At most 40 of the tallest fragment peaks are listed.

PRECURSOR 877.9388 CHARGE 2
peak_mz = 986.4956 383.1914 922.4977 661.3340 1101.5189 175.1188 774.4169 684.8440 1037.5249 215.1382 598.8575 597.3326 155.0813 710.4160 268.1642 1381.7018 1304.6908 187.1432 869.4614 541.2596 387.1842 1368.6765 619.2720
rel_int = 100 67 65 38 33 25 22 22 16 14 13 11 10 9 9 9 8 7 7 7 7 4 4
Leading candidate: ITGDPGIDPDIPM[+15.9949]ELR (prob. 0.99)
Precursor mass error: +4.2 ppm | Share of listed intensity explained: 92% | Bond coverage: 8 of 15 | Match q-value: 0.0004 | Observed mass: 1753.863 Da | Stretches of unproven order: I1-T2, G3-D4, P5-G6, P9-D10, P12-L15
Peak annotations:
155.08 internal PG
175.12 y1
187.14 a2
215.14 b2
268.16 internal PGI
383.19 internal DPGI
387.18 b4
541.26 b6
597.33 y5-CH4SO
661.33 y5
684.84 y12(2+)
710.42 y6-CH4SO
774.42 y6
922.50 y8-CH4SO
986.50 y8
1037.52 y9-CH4SO
1101.52 y9
1368.68 y12

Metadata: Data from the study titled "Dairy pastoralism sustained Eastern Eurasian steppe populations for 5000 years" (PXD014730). Experimental condition: organism: Homo sapiens (ancient); material: dental calculus; extract: demineralized, SP3 protein extraction. Protease used: trypsin. Mass spectrometer: Q Exactive.